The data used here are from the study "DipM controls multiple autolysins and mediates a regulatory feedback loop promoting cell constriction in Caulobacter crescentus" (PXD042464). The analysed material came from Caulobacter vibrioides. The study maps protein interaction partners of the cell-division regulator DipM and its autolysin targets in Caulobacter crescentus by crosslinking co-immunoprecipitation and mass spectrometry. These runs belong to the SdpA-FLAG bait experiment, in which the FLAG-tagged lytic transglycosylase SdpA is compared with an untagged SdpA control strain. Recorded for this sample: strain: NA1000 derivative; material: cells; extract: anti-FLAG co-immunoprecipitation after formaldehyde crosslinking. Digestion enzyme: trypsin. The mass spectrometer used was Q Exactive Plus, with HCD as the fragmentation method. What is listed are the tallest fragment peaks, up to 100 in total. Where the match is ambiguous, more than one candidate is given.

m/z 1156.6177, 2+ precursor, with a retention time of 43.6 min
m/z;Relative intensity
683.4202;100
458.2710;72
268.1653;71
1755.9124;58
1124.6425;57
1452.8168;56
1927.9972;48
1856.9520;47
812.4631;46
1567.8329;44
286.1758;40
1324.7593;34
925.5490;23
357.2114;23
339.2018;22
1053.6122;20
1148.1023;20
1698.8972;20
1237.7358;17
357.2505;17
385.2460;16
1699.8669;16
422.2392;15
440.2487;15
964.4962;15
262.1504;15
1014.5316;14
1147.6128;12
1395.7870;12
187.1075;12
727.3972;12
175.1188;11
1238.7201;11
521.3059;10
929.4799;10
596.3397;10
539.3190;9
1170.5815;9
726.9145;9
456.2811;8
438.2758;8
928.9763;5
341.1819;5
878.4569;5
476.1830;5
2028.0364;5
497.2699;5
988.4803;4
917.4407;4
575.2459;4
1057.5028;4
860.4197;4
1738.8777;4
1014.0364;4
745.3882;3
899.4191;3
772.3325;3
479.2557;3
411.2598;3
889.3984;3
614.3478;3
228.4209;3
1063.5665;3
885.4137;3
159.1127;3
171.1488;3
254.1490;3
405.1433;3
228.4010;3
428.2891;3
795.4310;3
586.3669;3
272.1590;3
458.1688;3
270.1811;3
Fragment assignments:
159.1127 → a(2)
175.1188 → y(1)
187.1075 → b(2)
254.1490 → internal VAT-H2O
262.1504 → y(2)
268.1653 → b(3)-H2O
270.1811 → internal VVA
272.1590 → internal VAT
286.1758 → b(3)
357.2114 → internal SVVA
357.2505 → a(4)
385.2460 → b(4)
405.1433 → internal TGMD
428.2891 → a(5)
438.2758 → b(5)-H2O
456.2811 → b(5)
458.2710 → y(4)
539.3190 → b(6)-H2O
586.3669 → y(5)
596.3397 → b(7)-H2O
614.3478 → b(7)
683.4202 → y(6)
726.9145 → y(14)++
745.3882 → b(8)
795.4310 → y(7)-NH3
812.4631 → y(7)
860.4197 → b(9)
878.4569 → y(17)++
899.4191 → b(10)-H2O
917.4407 → b(10)
925.5490 → y(8)
928.9763 → y(18)++
929.4799 → y(18)++ M+1
964.4962 → y(19)++
988.4803 → b(11)
1014.0364 → y(20)++
1053.6122 → y(9)
1057.5028 → b(12)-H2O
1063.5665 → y(21)++
1124.6425 → y(10)
1147.6128 → parent-H2O++
1148.1023 → parent-NH3++
1170.5815 → b(13)-H2O
1237.7358 → y(11)
1324.7593 → y(12)
1395.7870 → y(13)
1452.8168 → y(14)
1567.8329 → y(15)
1698.8972 → y(16)
1738.8777 → y(17)-NH3
1755.9124 → y(17)
1856.9520 → y(18)
1927.9972 → y(19)
Best match: VSVVATGMDGASIAQIEPKPVSR
Estimated confidence: 0.99
Modified residues: none | Molecular formula: C99H170N28O33S | Monoisotopic mass: 2311.2206 Da | Error: +0.1 ppm | Intensity explained: 86% | Protein's organism: Caulobacter vibrioides | Neutral mass: 2311.221 Da